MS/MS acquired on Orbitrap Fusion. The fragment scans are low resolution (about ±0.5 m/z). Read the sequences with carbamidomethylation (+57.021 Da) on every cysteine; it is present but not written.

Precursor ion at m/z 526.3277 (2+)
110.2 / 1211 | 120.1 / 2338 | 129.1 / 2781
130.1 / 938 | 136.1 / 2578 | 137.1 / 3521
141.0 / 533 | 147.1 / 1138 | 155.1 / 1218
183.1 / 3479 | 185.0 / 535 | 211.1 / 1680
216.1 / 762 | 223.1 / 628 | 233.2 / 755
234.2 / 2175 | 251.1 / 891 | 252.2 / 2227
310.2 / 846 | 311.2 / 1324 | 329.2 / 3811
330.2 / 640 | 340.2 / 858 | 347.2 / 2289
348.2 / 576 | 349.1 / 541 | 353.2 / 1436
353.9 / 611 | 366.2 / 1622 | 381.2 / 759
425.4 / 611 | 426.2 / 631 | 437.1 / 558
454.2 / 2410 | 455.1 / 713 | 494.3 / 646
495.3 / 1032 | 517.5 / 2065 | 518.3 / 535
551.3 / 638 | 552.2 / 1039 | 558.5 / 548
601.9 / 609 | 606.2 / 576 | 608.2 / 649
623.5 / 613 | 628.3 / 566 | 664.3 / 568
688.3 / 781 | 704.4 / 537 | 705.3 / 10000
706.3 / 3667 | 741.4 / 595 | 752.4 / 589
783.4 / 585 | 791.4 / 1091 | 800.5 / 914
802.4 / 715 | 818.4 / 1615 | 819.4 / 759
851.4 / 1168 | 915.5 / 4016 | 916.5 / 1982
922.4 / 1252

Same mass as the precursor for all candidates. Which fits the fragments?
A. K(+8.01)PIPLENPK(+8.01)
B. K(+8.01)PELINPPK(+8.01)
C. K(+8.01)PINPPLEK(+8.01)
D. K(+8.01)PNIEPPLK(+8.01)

A, peptide K(+8.01)PIPLENPK(+8.01). Number of matched b and y ions: 13 for A, 7 for B, 9 for C and 7 for D.

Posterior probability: 99%
Peak identities:
y1-18 137.1
y1 155.1
b2-18 216.1
b2 234.2
y2 252.2
b3-18 329.2
b3 347.2
y6^2 353.2
y3 366.2
b4-18 426.2
y4 495.3
prec-18^2 517.5
y5 608.2
y6-17 688.3
y6 705.3
y6+i 706.3
b7-17 783.4
b7 800.5
y7 818.4
y7+i 819.4
y8 915.5
y8+i 916.5